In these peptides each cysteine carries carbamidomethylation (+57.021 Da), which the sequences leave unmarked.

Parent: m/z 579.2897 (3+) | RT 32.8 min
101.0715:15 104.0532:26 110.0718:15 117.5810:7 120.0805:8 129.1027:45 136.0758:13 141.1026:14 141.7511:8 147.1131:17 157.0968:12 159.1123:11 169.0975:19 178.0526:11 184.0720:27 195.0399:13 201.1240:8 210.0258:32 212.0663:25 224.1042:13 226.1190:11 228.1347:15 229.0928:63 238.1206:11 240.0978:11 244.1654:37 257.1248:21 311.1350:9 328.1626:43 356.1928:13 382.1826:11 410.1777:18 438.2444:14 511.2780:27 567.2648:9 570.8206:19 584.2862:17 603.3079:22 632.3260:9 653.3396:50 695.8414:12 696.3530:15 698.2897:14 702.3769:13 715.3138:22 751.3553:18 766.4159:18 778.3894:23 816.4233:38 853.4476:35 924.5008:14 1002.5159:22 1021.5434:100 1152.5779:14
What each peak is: 101.0715 [imm. Q]; 104.0532 [imm. M]; 110.0718 [imm. H]; 129.1027 [y1-H2O]; 141.1026 [PA-CO internal]; 147.1131 [y1]; 169.0975 [PA internal]; 201.1240 [SL internal]; 212.0663 [b2-NH3]; 228.1347 [VQ internal]; 229.0928 [b2]; 244.1654 [y2]; 257.1248 [QQ internal]; 311.1350 [b3-NH3]; 328.1626 [b3]; 356.1928 [VQQ internal]; 410.1777 [SQGH internal]; 438.2444 [y4]; 511.2780 [y10++]; 584.2862 [b5]; 653.3396 [y6]; 695.8414 [y13-H2O++]; 696.3530 [y13-NH3++]; 698.2897 [b6-NH3]; 715.3138 [b6]; 766.4159 [y7]; 853.4476 [y8]; 924.5008 [y9]; 1021.5434 [y10]; 1152.5779 [y11]
Candidate: NNVQQMPASLSQGHPK (very strong)
Mods: none
Elemental formula: C72H118N24O24S
Backbone bonds with an ion: 11 of 15
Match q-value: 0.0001
Residues whose order the peaks leave open: S11-Q12, G13-H14

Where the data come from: The enzyme used for digestion was trypsin. Data were collected with HCD fragmentation on Q Exactive.